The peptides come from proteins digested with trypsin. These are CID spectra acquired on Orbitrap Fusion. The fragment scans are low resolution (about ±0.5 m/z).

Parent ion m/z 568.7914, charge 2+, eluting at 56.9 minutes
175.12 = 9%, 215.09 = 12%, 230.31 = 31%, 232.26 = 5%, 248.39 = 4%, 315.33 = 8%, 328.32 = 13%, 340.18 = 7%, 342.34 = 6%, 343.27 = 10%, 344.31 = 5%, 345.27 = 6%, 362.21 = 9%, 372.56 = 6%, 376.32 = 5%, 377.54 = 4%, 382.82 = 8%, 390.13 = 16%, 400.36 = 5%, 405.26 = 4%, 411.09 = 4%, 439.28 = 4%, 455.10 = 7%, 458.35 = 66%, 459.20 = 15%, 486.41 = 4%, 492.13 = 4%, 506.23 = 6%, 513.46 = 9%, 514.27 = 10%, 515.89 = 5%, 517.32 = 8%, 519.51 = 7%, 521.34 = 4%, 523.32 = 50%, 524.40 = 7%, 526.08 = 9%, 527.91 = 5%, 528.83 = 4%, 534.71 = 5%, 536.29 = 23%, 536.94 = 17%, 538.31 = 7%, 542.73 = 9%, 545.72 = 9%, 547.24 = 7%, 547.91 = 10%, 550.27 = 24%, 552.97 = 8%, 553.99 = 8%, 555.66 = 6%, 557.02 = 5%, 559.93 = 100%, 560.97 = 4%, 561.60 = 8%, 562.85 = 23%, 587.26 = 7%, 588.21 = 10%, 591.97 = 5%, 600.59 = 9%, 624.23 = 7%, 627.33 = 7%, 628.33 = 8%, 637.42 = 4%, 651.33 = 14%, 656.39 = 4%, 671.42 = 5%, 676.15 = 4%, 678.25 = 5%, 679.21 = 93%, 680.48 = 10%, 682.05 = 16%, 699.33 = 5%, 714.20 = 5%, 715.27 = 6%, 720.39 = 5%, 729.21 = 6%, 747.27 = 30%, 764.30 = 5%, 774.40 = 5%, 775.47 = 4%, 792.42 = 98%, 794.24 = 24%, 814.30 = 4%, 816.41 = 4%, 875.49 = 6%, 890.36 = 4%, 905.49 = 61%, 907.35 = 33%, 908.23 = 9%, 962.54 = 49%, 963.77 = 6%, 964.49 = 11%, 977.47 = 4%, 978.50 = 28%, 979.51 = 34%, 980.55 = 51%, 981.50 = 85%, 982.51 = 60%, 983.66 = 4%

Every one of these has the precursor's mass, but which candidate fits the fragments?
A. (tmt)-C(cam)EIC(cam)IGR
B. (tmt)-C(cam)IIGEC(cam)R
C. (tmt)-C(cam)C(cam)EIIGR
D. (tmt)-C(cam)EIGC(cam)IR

Candidate C.

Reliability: very strong
Explained peaks:
175.12	y1
232.26	y2
345.27	y3
458.35	y4
747.27	y6
390.13	b1
550.27	b2
679.21	b3
792.42	b4
905.49	b5
962.54	b6
215.09	y2-17
328.32	y3-17
774.40	b4-18
362.21	a1
651.33	a3
559.93	prec-18^2
459.20	y4 iso1